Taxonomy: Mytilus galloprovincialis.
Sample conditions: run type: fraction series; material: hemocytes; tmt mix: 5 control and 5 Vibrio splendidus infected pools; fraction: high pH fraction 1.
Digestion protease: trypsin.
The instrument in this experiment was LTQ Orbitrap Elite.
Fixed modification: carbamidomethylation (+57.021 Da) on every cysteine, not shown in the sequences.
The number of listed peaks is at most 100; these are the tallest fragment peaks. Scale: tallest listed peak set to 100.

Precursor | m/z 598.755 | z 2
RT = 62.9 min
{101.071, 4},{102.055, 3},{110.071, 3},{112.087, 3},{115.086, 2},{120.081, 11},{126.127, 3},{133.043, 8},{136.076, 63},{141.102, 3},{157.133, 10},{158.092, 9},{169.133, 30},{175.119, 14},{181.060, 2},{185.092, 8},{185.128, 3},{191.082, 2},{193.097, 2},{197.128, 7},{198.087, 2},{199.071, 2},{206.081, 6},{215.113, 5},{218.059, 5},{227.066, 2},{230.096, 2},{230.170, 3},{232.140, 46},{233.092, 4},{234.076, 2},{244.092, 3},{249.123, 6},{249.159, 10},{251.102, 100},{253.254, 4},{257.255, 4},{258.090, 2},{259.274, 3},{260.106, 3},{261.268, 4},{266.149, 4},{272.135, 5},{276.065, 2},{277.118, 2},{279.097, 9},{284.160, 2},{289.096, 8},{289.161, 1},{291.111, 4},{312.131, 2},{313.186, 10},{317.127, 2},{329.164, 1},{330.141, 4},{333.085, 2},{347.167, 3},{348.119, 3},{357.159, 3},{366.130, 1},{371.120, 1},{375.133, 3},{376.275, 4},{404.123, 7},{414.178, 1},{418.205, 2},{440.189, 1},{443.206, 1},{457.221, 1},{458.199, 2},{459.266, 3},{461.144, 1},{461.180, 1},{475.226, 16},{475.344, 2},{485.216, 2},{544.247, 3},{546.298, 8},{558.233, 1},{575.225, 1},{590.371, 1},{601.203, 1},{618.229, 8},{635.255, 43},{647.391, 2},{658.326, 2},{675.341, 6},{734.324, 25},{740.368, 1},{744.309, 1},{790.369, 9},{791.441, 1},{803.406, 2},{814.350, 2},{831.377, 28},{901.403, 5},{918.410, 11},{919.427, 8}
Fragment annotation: 112.087 = immonium R-NH3 | 133.043 = immonium C(cam) | 136.076 = immonium Y | 158.092 = y1-NH3 | 169.133 = int PV-CO | 175.119 = y1 | 185.092 = int SP | 197.128 = int PV | 215.113 = y2-NH3 | 218.059 = int CG | 232.140 = y2 | 244.092 = int GAD | 251.102 = a2 | 260.106 = int VC | 266.149 = int SPV-H2O | 279.097 = b2 | 284.160 = int SPV | 289.096 = int CGA | 317.127 = int VCG | 330.141 = y3-NH3 | 347.167 = y3 | 348.119 = b3-H2O | 357.159 = int PVC | 366.130 = b3 | 404.123 = int CGAD | 414.178 = int PVCG | 418.205 = y4 | 458.199 = y5-NH3 | 475.226 = y5 | 485.216 = int PVCGA | 618.229 = y6-NH3 | 635.255 = y6 | 734.324 = y7 | 814.350 = y8-NH3 | 831.377 = y8 | 918.410 = y9
Assignment: DYSPVCGADGR
Assignment confidence: secure
Modified residues: only the fixed ones | Explained intensity: 70% | Cleavages seen: 9 of 10 | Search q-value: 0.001 | Protein match: Agrin (MGAL_10B025405, A0A8B6BVN2) | Protein's organism: Mytilus galloprovincialis | Neutral mass: 1195.495 Da | Residues whose order the peaks leave open: D1-Y2